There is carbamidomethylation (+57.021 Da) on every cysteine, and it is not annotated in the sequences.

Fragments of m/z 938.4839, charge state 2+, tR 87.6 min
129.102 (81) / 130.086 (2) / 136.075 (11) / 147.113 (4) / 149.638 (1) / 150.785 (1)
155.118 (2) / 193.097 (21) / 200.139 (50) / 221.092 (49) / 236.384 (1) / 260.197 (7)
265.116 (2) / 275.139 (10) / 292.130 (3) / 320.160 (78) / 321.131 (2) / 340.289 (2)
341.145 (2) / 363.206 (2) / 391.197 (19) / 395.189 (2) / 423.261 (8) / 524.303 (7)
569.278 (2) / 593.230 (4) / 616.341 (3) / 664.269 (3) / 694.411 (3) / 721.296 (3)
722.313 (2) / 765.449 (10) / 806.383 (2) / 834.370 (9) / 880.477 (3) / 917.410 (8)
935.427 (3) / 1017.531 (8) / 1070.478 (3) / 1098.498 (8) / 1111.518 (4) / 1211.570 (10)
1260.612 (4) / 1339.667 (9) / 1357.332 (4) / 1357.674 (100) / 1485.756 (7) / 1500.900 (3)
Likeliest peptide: GYVAKPGGEHDAGLTYIK
Assignment confidence: 0.99
Mods: none
Monoisotopic mass: 1874.9527 Da
Intensity explained: 85%
Cleavages seen: 13 of 17
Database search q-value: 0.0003
From protein: Formamidase (amiF, O25836)
Protein's organism: Helicobacter pylori
Measured neutral mass: 1874.953 Da
Order taken from the database: G1-Y2, G7-E9, G13-L14
Peaks accounted for: y1-H2O (129.10); y1-NH3 (130.09); Y immonium (136.08); y1 (147.11); a2 (193.10); int. AK (200.14); b2 (221.09); y2 (260.20); int. TY (265.12); b3 (320.16); int. PGGE (341.15); b4 (391.20); y3 (423.26); y4 (524.30); int. PGGEHD (593.23); b6 (616.34); y6 (694.41); y7 (765.45); y8 (880.48); y9 (1017.53); b11 (1111.52); y12 (1260.61); y13-H2O (1339.67); y13 (1357.67); y14 (1485.76)

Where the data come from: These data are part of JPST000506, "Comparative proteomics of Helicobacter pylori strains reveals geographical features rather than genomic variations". The sample: organism: Helicobacter pylori. The peptides result from digestion with trypsin.